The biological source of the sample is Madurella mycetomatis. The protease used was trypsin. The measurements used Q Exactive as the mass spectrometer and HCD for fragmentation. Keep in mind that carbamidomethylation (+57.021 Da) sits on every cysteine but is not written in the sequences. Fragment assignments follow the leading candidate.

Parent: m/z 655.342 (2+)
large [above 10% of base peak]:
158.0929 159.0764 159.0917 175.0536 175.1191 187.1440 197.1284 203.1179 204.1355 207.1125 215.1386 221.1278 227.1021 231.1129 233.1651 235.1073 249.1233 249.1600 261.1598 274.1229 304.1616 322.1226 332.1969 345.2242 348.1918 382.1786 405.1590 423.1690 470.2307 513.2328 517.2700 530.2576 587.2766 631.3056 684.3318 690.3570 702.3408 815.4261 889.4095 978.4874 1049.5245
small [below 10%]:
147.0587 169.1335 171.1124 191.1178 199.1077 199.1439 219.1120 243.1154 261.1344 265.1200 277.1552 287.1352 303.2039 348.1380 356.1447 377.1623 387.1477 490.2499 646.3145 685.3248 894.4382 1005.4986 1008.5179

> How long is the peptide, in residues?
It has 11 residues.

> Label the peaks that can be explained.
y1-NH3 at 158.0929; internal TP-CO at 171.1124; y1 at 175.1191; internal FA-CO at 191.1178; internal TP at 199.1077; internal AY-CO at 207.1125; internal FA at 219.1120; internal PE at 227.1021; a2 at 233.1651; internal AY at 235.1073; internal YI-CO at 249.1600; b2 at 261.1598; internal YI at 277.1552; y2-NH3 at 287.1352; y2 at 304.1616; b3 at 332.1969; internal AYI at 348.1918; internal PEE at 356.1447; internal FAY at 382.1786; y4-NH3 at 513.2328; y4 at 530.2576; y5 at 631.3056; y6-H2O at 684.3318; y6 at 702.3408; y7 at 815.4261; y8 at 978.4874; y9 at 1049.5245

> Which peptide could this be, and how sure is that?
LFAYIATPEER
How sure: 99%
Close rivals: -

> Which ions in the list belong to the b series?
b2 and b3.

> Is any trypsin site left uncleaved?
No missed cleavages.

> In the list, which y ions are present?
y1, y2, y4, y5, y6, y7, y8 and y9.